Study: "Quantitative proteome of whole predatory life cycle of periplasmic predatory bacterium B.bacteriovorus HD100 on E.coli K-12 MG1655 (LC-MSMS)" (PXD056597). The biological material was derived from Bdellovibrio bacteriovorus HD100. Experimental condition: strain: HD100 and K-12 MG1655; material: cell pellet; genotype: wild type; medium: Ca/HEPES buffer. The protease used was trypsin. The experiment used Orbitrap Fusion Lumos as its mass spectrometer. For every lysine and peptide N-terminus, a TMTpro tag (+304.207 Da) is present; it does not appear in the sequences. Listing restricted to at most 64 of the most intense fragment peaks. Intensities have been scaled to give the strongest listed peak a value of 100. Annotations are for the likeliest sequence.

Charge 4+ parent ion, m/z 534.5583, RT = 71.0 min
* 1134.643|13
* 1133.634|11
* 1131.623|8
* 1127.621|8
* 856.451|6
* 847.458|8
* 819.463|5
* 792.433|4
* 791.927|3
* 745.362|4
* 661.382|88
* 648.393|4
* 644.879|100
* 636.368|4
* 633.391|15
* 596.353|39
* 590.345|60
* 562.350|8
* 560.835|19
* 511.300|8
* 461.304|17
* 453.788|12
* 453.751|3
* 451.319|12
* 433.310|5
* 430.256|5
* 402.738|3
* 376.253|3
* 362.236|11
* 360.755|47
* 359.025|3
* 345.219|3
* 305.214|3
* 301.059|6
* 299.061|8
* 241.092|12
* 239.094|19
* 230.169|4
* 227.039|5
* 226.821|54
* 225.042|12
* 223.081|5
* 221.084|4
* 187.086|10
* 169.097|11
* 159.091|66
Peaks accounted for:
m/z 451.319: y1
m/z 360.755: y3++
m/z 453.788: y5++
m/z 511.300: y6++
m/z 560.835: y7++
m/z 596.353: y8++
m/z 644.879: y9++
m/z 430.256: y9+++
m/z 362.236: b1
m/z 461.304: b2
m/z 590.345: b3
m/z 661.382: b4
m/z 847.458: b5
m/z 636.368: y9-NH3++
m/z 433.310: a2
m/z 562.350: a3
m/z 633.391: a4
m/z 819.463: a5
m/z 169.097: int(PA)
m/z 159.091: immonium W
m/z 305.214: cleaved tag
ID: GVEAWPAVDADLRK 99%
Theoretical neutral mass: 2134.2032 Da
Intensity explained: 72%
Bond coverage: 11 of 13
Protein's organism: Bdellovibrio bacteriovorus
Residues whose order the peaks leave open: A10-D11, L12-R13